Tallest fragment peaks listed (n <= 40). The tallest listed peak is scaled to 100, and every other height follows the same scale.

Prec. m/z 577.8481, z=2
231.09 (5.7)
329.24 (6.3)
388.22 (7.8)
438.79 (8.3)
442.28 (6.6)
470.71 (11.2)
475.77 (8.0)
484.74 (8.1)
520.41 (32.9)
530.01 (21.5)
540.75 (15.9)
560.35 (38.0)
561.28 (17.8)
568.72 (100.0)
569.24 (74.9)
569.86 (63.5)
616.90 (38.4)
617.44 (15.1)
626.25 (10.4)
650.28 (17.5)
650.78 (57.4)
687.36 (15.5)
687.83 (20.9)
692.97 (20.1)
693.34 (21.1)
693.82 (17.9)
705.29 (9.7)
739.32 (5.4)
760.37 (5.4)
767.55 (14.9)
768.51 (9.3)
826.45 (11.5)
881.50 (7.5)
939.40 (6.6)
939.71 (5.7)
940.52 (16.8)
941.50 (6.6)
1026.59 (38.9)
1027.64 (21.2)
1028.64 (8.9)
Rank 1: KSGDIVILGPR (confidence 99%)
Modifications: none; Precursor mass error: -0.2 ppm; Intensity explained: 28%; Protein: Protein SCP160 (SCP160, P06105); Position in protein: 296-306; Neutral mass: 1153.682 Da; Stretches of unproven order: G3-D4, I5-I7, G9-R11
Ions assigned: [(568.72, "precursor-H2O++"), (1026.59, "y10"), (1027.64, "y10 M+1"), (767.55, "y7"), (826.45, "b8"), (470.71, "y9++"), (768.51, "y7 M+1"), (388.22, "b4"), (442.28, "y4"), (939.40, "y9"), (329.24, "y3")]

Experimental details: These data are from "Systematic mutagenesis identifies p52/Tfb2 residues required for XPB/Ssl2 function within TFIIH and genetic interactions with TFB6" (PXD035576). The material is from Saccharomyces cerevisiae. Sample details: material: Rad3-protein A immunoprecipitate (TFIIH) from whole-cell extract; medium: CSM minus leucine; extract: IgG pull-down, TEV elution, trypsin digest. The protein sample was treated with trypsin for digestion. What were the spectra measured on? Orbitrap Eclipse. Low-resolution MS/MS; allow 0.5 m/z on fragment masses.